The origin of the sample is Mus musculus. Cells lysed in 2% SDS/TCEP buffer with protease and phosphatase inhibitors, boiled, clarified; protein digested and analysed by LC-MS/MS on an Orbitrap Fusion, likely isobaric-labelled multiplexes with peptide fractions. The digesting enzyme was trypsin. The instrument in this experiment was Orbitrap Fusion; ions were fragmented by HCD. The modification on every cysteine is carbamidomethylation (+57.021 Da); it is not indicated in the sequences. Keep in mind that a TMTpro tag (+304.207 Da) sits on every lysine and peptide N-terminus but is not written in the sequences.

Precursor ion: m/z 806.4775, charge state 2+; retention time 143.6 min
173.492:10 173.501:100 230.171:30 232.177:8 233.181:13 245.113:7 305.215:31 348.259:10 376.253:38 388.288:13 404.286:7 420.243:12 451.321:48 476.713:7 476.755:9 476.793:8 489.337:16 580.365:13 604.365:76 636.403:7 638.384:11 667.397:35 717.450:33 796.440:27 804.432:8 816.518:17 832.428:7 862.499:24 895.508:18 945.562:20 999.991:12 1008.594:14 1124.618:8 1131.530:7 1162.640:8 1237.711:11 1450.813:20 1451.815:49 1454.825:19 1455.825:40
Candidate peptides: {"ALDIVESEK": "99%"}
Theoretical neutral mass: 1610.9376 Da; Error: +1.7 ppm; Matched intensity: 46%; Bond coverage: 8 of 8; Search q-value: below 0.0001; Taxon: Mus musculus; Precursor neutral mass: 1610.940 Da; Order not fixed by the main ion series: none
Fragment matches: 451.321 is y1; 580.365 is y2; 667.397 is y3; 796.440 is y4; 895.508 is y5; 1008.594 is y6; 376.253 is b1; 489.337 is b2; 604.365 is b3; 717.450 is b4; 816.518 is b5; 945.562 is b6; 348.259 is a1; 305.215 is cleaved tag